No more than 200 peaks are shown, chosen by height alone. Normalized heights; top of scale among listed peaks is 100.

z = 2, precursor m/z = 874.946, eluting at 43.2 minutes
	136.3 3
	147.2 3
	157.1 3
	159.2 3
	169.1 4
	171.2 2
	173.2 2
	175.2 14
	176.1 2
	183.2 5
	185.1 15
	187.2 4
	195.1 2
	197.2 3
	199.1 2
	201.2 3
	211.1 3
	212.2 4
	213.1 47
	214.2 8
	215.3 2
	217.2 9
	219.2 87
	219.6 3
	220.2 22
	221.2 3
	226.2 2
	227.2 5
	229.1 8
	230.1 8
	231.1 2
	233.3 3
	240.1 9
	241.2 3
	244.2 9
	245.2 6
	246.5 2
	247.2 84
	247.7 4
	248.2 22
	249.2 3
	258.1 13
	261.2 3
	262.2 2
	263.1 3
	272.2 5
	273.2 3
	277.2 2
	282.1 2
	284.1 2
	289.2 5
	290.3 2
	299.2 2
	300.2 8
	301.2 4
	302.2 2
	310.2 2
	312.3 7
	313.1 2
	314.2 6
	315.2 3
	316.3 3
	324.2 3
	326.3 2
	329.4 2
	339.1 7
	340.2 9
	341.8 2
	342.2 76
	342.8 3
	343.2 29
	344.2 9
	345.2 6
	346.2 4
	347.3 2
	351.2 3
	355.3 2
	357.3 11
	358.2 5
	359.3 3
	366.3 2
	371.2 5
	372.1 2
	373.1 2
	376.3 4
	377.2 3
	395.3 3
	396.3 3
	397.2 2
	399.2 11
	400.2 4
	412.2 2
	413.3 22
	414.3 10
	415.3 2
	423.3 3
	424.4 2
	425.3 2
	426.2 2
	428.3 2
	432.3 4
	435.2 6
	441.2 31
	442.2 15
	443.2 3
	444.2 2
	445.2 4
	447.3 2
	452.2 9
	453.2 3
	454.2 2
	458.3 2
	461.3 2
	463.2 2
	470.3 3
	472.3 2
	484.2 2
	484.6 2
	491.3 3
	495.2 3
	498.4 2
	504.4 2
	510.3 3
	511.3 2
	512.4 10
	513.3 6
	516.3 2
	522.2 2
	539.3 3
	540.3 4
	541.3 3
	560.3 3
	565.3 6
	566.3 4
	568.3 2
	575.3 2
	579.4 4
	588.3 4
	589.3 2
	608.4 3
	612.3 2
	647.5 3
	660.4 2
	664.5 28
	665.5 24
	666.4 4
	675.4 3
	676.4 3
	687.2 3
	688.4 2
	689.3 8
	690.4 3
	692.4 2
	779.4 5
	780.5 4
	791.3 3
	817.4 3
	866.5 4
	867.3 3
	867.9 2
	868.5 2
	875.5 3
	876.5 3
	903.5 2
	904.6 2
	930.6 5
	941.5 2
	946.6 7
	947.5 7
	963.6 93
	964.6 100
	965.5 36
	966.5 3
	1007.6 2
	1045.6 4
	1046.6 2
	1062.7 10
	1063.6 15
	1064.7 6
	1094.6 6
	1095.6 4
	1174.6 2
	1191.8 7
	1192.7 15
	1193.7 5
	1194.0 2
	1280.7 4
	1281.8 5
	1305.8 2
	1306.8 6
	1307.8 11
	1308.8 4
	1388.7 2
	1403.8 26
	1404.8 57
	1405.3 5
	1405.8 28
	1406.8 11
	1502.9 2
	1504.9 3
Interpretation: FVVPDEVPSDVLYNR
Assignment confidence: 0.99
Other contenders: none close
Chemical formula: C80H121N19O25 | Intensity explained: 27% | Bonds covered: 12 of 14 | Protein match: Hexamerin 70b (Hex70b, Q6J4Q1) | Species: Apis mellifera | Observed mass: 1747.877 Da
Fragment assignments: 175.2 y1+, 219.2 a2+, 247.2 b2+, 272.2 y2-NH3+, 289.2 y2+, 425.3 b4-H2O+, 435.2 y3-NH3+, 452.2 y3+, 453.2 y3+ isotope, 540.3 b5-H2O+, 565.3 y4+, 647.5 y5-NH3+, 664.5 y5+, 779.4 y6+, 946.6 y8-NH3+, 963.6 y8+, 1045.6 y9-NH3+, 1046.6 y9-NH3+ isotope, 1062.7 y9+, 1191.8 y10+, 1306.8 y11+, 1403.8 y12+

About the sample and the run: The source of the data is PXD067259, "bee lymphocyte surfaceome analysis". The origin of the sample is Apis mellifera. The sample: material: hemocytes; extract: cell-surface tryptic shaving peptides. Protein digestion was performed with trypsin. Mass spectrometer Orbitrap Exploris 240, fragmentation HCD. Fragment masses are of low resolution, good to about 0.5 m/z.